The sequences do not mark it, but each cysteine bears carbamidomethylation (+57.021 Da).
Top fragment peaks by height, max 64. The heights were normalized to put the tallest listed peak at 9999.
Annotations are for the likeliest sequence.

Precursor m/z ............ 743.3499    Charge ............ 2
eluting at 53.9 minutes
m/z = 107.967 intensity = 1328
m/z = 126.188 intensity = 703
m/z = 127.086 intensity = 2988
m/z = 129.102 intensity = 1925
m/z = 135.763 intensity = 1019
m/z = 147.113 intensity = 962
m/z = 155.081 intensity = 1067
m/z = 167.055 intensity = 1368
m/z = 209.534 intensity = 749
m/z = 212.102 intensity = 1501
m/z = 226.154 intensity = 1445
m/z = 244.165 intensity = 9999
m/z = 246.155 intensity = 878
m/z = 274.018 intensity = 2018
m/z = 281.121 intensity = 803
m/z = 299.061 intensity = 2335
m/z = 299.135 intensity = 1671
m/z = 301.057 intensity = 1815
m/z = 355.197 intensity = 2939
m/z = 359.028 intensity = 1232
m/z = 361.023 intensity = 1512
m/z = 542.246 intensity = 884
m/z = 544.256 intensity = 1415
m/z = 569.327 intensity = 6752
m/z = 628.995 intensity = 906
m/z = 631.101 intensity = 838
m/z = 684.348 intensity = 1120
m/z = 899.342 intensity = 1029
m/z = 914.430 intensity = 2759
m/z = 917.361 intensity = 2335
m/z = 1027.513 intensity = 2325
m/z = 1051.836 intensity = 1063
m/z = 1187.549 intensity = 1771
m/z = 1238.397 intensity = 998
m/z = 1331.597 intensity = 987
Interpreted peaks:
* 244.165 = y2
* 569.327 = y5
* 127.086 = a2
* 355.197 = y3-18
* 914.430 = y8
* 917.361 = b9
* 1027.513 = y9
* 129.102 = y1-18
* 1187.549 = y10
* 299.135 = b4
* 212.102 = b3
* 226.154 = y2-18
* 684.348 = y6
* 155.081 = b2
* 899.342 = b9-18
* 1331.597 = y12
* 147.113 = y1
* 281.121 = b4-18
Hits:
* GPGSCITEDPVEPK, probability 99%
PTMs: only the fixed ones; Formula: C62H100N16O24S; Calculated monoisotopic mass: 1484.6817 Da; Matched intensity: 68%; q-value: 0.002; From protein: Plastocyanin-like domain-containing protein (LOC112273318, A0A2K1IW34); Neutral mass: 1484.685 Da; Residues the ladder does not order: G1-P2, T7-E8, P10-E12

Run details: The study's record names Physcomitrium patens and Arabidopsis thaliana. Peptides were generated by digestion with trypsin. Measured on Q Exactive.